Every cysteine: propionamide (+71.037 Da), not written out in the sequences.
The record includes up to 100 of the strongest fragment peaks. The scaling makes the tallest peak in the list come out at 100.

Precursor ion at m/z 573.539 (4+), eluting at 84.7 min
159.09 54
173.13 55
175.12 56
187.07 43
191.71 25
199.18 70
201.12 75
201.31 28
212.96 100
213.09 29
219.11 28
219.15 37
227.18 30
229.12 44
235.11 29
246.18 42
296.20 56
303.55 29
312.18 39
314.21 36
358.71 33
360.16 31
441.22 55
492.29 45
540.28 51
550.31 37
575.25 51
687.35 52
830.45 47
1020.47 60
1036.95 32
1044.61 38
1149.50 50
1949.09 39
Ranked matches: {"ISLLLDPGSFVESDMFVEHR": 0.90}
Modified residues: none
Calculated monoisotopic mass: 2290.1304 Da
Backbone bonds with an ion: 9 of 19
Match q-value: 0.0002
Protein match: Propionyl-CoA carboxylase beta chain, mitochondrial (PCCB, Q2TBR0)
Precursor neutral mass: 2290.127 Da
Peaks accounted for:
mz,ion
175.12,y1
312.18,y2
441.22,y3
540.28,y4
687.35,y5
1020.47,y8
1149.50,y9
575.25,y9²⁺
201.12,b2
314.21,b3
296.20,b3-H2O
173.13,a2
199.18,int(LL-CO)
213.09,int(DP)
227.18,int(LL)
229.12,int(LD)

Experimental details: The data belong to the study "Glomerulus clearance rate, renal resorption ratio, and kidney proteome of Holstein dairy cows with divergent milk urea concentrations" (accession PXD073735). The origin of the sample is Bos taurus. Sample details: strain: German Holstein; material: kidney cortex and medulla; medium: total mixed ration, 15% crude protein. Digestion: trypsin. Instrument for these spectra: Q Exactive HF.